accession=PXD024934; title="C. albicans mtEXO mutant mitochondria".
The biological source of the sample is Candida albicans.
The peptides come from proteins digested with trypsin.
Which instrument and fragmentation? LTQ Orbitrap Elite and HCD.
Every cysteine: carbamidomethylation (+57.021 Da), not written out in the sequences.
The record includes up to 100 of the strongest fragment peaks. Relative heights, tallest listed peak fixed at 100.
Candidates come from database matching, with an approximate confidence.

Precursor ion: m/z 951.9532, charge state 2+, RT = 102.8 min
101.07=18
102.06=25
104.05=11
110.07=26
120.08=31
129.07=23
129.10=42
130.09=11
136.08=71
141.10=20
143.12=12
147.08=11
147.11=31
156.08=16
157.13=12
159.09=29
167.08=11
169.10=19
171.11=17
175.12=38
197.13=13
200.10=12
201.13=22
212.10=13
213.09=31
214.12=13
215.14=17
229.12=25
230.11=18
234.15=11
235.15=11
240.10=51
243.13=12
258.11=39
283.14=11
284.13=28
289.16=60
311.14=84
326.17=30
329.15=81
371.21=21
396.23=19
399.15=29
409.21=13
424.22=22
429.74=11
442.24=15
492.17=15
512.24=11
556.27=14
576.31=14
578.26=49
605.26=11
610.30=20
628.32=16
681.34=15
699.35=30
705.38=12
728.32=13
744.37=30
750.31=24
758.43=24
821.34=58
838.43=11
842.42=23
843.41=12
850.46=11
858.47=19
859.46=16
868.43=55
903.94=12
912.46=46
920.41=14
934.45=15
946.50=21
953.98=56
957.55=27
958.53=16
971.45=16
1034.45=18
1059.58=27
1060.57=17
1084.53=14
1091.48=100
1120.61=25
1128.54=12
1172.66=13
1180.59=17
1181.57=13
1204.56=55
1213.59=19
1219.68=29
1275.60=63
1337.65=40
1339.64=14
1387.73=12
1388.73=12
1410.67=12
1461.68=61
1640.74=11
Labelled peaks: y1 +R 175.12, y2 +N 289.16, y5 +SSD 578.26, y7 +GD 750.31, y8 +A 821.34, y9 +V 920.41, y10 +N 1034.45, y11 +G 1091.48, y12 +L 1204.56, y13 +A 1275.60, y14 +W 1461.68, b2 +EQ 258.11, b3 +A 329.15, b5 +IW 628.32, b6 +A 699.35, b2-H2O 240.10, b3-H2O 311.14, b4-H2O 424.22, b5-H2O 610.30, b6-H2O 681.34, a1 102.06, a2 230.11, AIW internal 371.21, Imm-Q 101.07, Imm-W 159.09
First choice: EQAIWALGNVAGDSSDNR
Conf.: confident, 99%
Alternative assignments: none found
Mods: none
Formula: C79H123N25O30
Theoretical neutral mass: 1901.8868 Da
Error: +2.7 ppm
Explained intensity: 40%
Organism: Candida albicans
Observed mass: 1901.892 Da